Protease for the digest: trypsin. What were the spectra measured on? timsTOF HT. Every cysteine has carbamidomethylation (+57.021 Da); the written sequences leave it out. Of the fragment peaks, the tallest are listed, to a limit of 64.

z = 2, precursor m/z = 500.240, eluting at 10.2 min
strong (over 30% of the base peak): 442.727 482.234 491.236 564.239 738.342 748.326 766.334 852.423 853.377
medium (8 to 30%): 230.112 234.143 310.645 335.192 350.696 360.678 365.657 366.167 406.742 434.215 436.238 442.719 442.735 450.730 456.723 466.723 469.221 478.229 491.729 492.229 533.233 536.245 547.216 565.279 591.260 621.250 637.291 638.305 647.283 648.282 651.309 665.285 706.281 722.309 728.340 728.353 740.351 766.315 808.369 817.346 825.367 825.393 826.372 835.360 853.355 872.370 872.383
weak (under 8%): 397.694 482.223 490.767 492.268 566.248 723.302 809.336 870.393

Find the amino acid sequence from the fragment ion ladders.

Taking the precursor at m/z 500.240 with its charge of 2+, we get a neutral mass of 998.465 Da.

y series, read from the C-terminus, starting from water plus a proton (19.018):
y2 234.143: +215.125 = possibly K + S
y3 335.192: +101.049 = T
y4 436.238: +101.046 = T
y5 565.279: +129.041 = E
y6 728.340: +163.061 = Y
Between the last y ion and the whole peptide (MH+): 271.13 = possibly D + R

b ladder from the N-terminus, baseline proton = 1.007:
b ion 564.239: +563.232 = a stretch that the mass alone does not identify
b ion 665.285: +101.046 = T
b ion 766.334: +101.049 = T
b ion 853.377: +87.043 = S
Between the last b ion and the whole peptide (MH+ - H2O): 128.09 = K

Reading, N- to C-terminus: <gap 271.13>YETTSK (unresolved stretches are given as masses).

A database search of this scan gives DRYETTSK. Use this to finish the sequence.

Gap 271.13 -> DR (271.128)
The peptide's calculated mass is 998.467 Da.

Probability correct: 99%
Fragment matches: y2 (234.143) | y3 (335.192) | y7-17^2 (434.215) | y4 (436.238) | y7^2 (442.727) | precursor-18^2 (491.236) | precursor-17^2 (491.729) | a4 (536.245) | b4-17 (547.216) | b4 (564.239) | y5 (565.279) | a5 (637.291) | b5-18 (647.283) | b5 (665.285) | y6 (728.340) | a6 (738.342) | b6-18 (748.326) | b6 (766.334) | a7 (825.367) | b7-18 (835.360) | b7 (853.377)